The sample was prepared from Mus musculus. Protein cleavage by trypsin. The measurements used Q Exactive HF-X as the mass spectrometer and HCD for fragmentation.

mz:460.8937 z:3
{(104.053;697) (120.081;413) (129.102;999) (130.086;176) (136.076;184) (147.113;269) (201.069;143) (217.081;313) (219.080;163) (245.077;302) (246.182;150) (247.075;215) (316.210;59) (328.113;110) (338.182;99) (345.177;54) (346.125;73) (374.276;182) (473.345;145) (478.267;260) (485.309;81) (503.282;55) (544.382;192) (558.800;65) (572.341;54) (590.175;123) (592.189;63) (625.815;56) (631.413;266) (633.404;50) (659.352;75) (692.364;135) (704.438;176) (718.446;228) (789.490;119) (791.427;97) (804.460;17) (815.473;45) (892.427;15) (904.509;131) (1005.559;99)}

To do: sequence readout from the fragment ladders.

For precursor m/z 460.8937 and charge 3+: neutral mass 1379.659 Da.

Stepping through the y ions from the C-terminus, beginning from water plus a proton (19.018):
y1 147.113: +128.095 = K
y2 246.182: +99.069 = V
y3 374.276: +128.094 = K
y4 473.345: +99.069 = V
y5 544.382: +71.037 = A
y6 631.413: +87.031 = S
y7 718.446: +87.033 = S
y8 789.490: +71.044 = A
y9 904.509: +115.019 = D
y10 1005.559: +101.050 = T
Final y -> MH+: 375.11 = an unassigned stretch

The b ions, taken from the N-terminus, build up from a proton (1.007):
b2 247.075: +246.068 = a mass that would fit D + M
b(n) 592.189: +345.114 = an unassigned stretch

b 247.075 plus y 1005.559 differs from the neutral mass plus two protons by 129.04 = E

These singly charged ions give only part of the sequence: <gap 246.068>ETDASSAVKVK.

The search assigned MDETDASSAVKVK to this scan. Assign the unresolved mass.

246.068 Da is MD, whose residues add up to 246.067.
Total: 1379.660 Da calculated, 1379.659 Da from the precursor.

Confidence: firm, 99%
Fragment matches:
y1	147.11
y2	246.18
y3	374.28
y4	473.35
y5	544.38
y6	631.41
y6^2	316.21
y7	718.45
y8	789.49
y9	904.51
y10	1005.56
y10^2	503.28
b2	247.08
b5	592.19
y1-H2O	129.10
y1-NH3	130.09
y11-H2O^2	558.80
a2	219.08
internal-TD	217.08
internal-DE	245.08
internal-DET-H2O	328.11
internal-SSAV	345.18
internal-DET	346.13
Imm-M	104.05